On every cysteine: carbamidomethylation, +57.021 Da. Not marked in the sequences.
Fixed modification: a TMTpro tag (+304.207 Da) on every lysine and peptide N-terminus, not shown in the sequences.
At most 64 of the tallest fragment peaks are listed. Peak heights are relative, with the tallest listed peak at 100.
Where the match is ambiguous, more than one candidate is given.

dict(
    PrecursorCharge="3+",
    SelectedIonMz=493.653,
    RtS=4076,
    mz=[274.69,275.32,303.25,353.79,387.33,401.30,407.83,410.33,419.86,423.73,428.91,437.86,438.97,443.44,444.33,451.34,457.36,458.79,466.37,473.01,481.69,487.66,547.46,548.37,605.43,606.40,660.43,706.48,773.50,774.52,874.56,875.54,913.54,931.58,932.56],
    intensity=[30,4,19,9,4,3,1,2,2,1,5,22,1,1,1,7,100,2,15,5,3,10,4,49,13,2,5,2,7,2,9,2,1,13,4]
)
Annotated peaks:
* 548.37 = y2 +PK
* 274.69 = y2^2
* 660.43 = b3 +LLE
* 773.50 = b4 +L
* 874.56 = b5 +T
* 931.58 = b6 +G
* 913.54 = b6-18
* 487.66 = prec-18^3
Peptide: LLELTGPK (near certain, 99%)
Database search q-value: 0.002 | Neutral mass: 1477.937 Da

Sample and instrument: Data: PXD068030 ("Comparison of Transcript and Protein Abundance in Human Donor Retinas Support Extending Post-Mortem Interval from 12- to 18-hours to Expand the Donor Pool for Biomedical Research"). Taxon: Homo sapiens. Conditions of this sample: material: retina (macular punch inferior to fovea); mixed in multiplex: post-mortem interval 12 h and 18 h, 7 donors; fraction: high pH fraction 33% acetonitrile. Digested with trypsin. The instrument in this experiment was Orbitrap Eclipse; ions were fragmented by CID.